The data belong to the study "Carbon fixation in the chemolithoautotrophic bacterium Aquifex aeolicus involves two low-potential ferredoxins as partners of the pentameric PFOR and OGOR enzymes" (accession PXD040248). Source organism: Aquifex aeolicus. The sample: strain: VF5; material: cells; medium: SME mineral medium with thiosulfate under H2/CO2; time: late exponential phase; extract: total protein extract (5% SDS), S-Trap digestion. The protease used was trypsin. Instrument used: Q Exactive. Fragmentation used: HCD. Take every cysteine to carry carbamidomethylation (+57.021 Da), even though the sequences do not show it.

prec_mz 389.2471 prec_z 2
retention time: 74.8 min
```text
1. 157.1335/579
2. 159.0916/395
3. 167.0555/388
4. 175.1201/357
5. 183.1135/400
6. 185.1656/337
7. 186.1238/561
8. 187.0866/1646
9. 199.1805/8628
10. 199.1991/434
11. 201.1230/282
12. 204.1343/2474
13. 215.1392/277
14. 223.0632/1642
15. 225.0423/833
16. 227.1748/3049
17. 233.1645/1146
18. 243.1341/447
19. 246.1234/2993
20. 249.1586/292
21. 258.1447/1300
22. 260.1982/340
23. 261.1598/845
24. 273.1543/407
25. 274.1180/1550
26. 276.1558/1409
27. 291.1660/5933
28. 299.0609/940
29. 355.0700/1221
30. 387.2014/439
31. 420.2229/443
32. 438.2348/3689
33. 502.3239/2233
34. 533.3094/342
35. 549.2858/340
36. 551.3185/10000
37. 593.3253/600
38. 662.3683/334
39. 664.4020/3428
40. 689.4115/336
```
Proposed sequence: IILFSGK 0.99
Modified residues: none
Formula: C38H64N8O9
Monoisotopic mass: 776.4796 Da
Mass error: +0.0 ppm
Matched intensity: 65%
Bonds covered: 5 of 6
Source protein: Putative arsenical pump-driving ATPase 1 (arsA1, O66908)
Location: 3-9
Protein's organism: Aquifex aeolicus
Fragment ions: 204.1343 y2, 291.1660 y3, 438.2348 y4, 551.3185 y5, 664.4020 y6, 227.1748 b2, 186.1238 y2-H2O, 273.1543 y3-H2O, 420.2229 y4-H2O, 533.3094 y5-H2O, 199.1805 a2, 233.1645 int. LF-CO, 261.1598 int. LF